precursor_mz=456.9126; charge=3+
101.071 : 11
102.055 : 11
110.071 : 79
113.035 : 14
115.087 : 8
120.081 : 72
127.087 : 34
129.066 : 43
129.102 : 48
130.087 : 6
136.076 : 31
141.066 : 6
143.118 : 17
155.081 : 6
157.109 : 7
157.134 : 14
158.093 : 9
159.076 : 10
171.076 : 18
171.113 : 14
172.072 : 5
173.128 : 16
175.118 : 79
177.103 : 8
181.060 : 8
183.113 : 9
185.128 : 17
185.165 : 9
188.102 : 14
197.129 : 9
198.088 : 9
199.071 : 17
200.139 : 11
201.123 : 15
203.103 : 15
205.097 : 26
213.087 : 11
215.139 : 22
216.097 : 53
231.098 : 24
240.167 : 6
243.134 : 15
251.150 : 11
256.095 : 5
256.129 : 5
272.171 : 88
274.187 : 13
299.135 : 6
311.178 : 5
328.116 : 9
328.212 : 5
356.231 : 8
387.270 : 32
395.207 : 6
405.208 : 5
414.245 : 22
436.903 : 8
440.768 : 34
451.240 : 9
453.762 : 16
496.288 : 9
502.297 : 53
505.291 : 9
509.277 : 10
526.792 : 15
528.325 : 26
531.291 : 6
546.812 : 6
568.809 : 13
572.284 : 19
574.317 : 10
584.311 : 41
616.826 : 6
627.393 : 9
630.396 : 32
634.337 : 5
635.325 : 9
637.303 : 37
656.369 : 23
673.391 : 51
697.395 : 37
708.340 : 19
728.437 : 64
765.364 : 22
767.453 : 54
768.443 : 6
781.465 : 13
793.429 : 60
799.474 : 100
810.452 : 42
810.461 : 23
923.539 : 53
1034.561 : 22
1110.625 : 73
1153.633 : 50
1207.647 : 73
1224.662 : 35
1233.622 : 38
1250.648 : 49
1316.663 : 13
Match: TNTELHK(carb)DLVR
Estimated probability: 0.85
Lower-ranked matches: other, probability 0.15
Precursor mass error: +0.2 ppm
Matched intensity: 31%
Backbone bonds with an ion: 10 of 10
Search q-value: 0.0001
Protein: Biotin carboxylase (accC, P37798)
Position in protein: 416-426
Order not fixed by the main ion series: none
Ions assigned: 102.055 imm E | 110.071 imm H | 157.109 y1-H2O | 158.093 y1-NH3 | 175.118 y1 | 188.102 a2 | 198.088 b2-H2O | 199.071 b2-NH3 | 216.097 b2 | 274.187 y2 | 299.135 b3-H2O | 387.270 y3 | 451.240 precursor-NH3+++ | 453.762 y7-NH3++ | 502.297 y4 | 526.792 y8++ | 568.809 y9-NH3++ | 634.337 y10++ | 656.369 y5-NH3 | 673.391 y5 | 793.429 y6-NH3 | 810.461 y6 | 923.539 y7 | 1153.633 y9 | 1250.648 y10-NH3

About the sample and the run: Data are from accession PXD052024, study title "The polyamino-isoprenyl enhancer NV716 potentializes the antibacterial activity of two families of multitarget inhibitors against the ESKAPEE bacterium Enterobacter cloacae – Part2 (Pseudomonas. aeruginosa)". Species sampled: Pseudomonas aeruginosa BWHPSA046. Conditions of this sample: strain: PAO1; material: total cell lysate; extract: streptavidin enrichment of desthiobiotin-clicked proteins. The proteins were cleaved with trypsin. Instrument: Q Exactive Plus. Processing: isotope clusters collapsed and converted to charge 1; other peaks left as measured.